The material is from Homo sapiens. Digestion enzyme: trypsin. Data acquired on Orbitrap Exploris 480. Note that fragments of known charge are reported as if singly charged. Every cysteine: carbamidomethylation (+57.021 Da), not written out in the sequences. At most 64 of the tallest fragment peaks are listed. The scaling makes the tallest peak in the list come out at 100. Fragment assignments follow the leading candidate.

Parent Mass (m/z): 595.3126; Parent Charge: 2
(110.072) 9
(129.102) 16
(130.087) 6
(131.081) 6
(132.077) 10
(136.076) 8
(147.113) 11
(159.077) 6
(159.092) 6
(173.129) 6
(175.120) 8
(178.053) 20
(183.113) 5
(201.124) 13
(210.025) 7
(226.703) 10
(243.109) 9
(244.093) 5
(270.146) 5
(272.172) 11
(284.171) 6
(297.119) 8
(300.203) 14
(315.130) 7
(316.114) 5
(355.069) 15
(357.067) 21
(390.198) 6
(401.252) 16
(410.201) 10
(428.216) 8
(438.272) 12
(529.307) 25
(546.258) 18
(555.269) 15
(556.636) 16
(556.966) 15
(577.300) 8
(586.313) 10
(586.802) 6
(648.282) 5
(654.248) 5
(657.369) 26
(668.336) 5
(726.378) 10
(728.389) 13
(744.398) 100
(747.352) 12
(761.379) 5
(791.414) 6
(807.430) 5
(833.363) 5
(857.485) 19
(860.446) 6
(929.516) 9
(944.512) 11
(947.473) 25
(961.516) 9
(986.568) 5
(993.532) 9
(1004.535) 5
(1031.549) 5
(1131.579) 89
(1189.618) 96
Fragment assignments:
  131.081 a2+
  159.077 b2+
  300.203 y2+
  315.130 b4-H2O+
  401.252 y3+
  428.216 b5-H2O+
  529.307 y4+
  586.313 prec-H2O++
  586.802 prec-NH3++
  657.369 y5+
  726.378 y6-H2O+
  744.398 y6+
  857.485 y7+
  944.512 y8+
  1031.549 y9+
  1189.618 prec+
Best candidate: GTSSLSQQTPR[Dimethyl]
Match confidence: likely, 65%
Other candidates: none close
Precursor neutral mass: 1188.611 Da